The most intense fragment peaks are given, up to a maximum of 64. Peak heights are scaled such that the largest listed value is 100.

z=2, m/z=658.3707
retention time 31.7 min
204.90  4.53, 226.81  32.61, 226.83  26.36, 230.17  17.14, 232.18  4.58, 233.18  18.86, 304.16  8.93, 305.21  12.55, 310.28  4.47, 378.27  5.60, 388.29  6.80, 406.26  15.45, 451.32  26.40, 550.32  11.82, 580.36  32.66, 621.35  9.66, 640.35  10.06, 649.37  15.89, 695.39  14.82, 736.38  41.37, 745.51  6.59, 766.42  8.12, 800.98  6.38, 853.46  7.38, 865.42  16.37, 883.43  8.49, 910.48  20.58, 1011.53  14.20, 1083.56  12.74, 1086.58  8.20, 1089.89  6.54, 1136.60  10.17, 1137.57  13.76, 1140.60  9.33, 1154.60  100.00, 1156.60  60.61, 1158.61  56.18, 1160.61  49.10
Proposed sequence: [TMTpro]-TGSADEK[TMTpro] 99%
Chemical formula: C43[13C]14H96N10[15N]4O20 | Calculated monoisotopic mass: 1314.7276 Da | Intensity explained: 32% | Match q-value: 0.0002 | Protein: Zinc protease (Bd3869, Q6MGQ5) | Residues: 32-38 | Protein's organism: Bdellovibrio bacteriovorus
Fragment ions: 305.21: intact tag, 378.27: a1, 406.26: b1, 451.32: y1, 550.32: b3, 580.36: y2, 621.35: b4, 649.37: precursor-H2O++, 695.39: y3, 736.38: b5, 766.42: y4, 853.46: y5, 865.42: b6, 910.48: y6

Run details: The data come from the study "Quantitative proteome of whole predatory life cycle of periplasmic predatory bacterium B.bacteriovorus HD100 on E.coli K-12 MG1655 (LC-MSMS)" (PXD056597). The sample material stems from Bdellovibrio bacteriovorus HD100. Conditions of this sample: strain: HD100 and K-12 MG1655; material: cell pellet; genotype: wild type; medium: Ca/HEPES buffer. The proteins underwent trypsin digestion. Instrument | Orbitrap Fusion Lumos.